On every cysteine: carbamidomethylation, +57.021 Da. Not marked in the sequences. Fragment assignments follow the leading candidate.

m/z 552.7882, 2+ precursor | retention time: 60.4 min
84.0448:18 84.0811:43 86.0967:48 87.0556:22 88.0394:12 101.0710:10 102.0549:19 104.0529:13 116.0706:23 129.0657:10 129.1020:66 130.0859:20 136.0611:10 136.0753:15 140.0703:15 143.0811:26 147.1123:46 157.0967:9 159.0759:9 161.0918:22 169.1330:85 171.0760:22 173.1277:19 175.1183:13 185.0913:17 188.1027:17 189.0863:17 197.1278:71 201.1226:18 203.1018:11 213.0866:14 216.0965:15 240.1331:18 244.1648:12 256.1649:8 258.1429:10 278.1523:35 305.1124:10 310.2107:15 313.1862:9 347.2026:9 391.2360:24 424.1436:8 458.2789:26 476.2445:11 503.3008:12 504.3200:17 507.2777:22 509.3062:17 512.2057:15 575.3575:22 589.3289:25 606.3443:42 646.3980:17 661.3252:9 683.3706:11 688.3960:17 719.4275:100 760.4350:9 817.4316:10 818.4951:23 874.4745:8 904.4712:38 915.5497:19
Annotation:
| m/z | ion |
|---|---|
| 84.0448 | imm. E-H2O |
| 84.0811 | imm. K-NH3 |
| 86.0967 | imm. L/I |
| 87.0556 | imm. N |
| 102.0549 | a1 |
| 104.0529 | imm. M |
| 129.1020 | y1-H2O |
| 130.0859 | y1-NH3 |
| 147.1123 | y1 |
| 203.1018 | a2 |
| 213.0866 | b2-H2O |
| 256.1649 | internal-AAI |
| 278.1523 | y2 |
| 391.2360 | y3 |
| 504.3200 | y4 |
| 512.2057 | b5-H2O |
| 575.3575 | y5 |
| 646.3980 | y6 |
| 760.4350 | y7 |
| 874.4745 | y8 |
Ranking:
* ETNNAAIIMK, probability 99%
Modifications: none | Formula: C46H81N13O16S | Theoretical neutral mass: 1103.5645 Da | Error: -2.4 ppm | Share of listed intensity explained: 34% | Bond coverage: 8 of 9 | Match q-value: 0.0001

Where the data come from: Species listed for the study: Macaca mulatta and Rattus norvegicus. Experimental condition: material: dorsolateral prefrontal cortex; time: 15.5 years of age; age group: young; extract: heat-stable fraction, total lysate (unenriched). The proteins had been digested by trypsin. The mass spectrometer used for acquisition was Q Exactive.